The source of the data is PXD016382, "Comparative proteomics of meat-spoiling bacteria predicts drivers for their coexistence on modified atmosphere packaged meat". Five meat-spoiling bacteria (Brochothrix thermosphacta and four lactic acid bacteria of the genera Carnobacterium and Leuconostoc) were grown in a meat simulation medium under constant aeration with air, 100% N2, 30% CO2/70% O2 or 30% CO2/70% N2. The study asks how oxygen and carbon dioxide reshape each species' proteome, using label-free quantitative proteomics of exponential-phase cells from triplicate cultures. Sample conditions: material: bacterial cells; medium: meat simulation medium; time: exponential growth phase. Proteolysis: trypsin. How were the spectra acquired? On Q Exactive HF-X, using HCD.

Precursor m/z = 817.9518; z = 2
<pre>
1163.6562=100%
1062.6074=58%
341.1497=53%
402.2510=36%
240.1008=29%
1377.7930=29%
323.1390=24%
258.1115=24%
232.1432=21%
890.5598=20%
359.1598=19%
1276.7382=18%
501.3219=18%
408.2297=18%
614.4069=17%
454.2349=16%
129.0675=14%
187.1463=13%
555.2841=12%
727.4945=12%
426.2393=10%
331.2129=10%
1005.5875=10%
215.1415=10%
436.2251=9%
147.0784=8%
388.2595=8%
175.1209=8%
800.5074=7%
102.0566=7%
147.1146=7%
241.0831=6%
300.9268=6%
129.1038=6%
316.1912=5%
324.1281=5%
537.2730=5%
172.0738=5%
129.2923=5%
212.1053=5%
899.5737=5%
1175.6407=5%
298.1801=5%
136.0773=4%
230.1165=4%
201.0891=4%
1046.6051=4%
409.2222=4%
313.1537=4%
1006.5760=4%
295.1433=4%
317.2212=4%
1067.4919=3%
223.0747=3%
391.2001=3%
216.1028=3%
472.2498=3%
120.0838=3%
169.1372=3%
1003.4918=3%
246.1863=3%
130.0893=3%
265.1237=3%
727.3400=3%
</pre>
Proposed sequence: EQTITGDYLLVAVGR
Match probability: 0.99
Monoisotopic mass: 1633.8675 Da
Share of listed intensity explained: 74%
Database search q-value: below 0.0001
Neutral mass: 1633.889 Da
Stretches of unproven order: E1-Q2
Annotation:
102.0566: a1+
136.0773: imm Y
175.1209: y1+
187.1463: internal TI-CO
215.1415: internal TI
230.1165: a2+
232.1432: y2+
240.1008: b2-H2O+
241.0831: b2-NH3+
258.1115: b2+
298.1801: internal TIT-H2O
316.1912: internal TIT
331.2129: y3+
341.1497: b3-H2O+
359.1598: b3+
402.2510: y4+
454.2349: b4-H2O+
472.2498: b4+
501.3219: y5+
555.2841: b5-H2O+
614.4069: y6+
727.3400: b7-H2O+
727.4945: y7+
890.5598: y8+
1003.4918: b9-H2O+
1005.5875: y9+
1062.6074: y10+
1163.6562: y11+
1276.7382: y12+
1377.7930: y13+
Likely also present: GNTDAEM[Oxidation]VDALIAAVK, 2+, precursor 817.42. Ions: y1+ 147.1146, b2+ 172.0738, y2+ 246.1863, y3+ 317.2212, y4+ 388.2595, y10+ 1046.6051, y11+ 1175.6407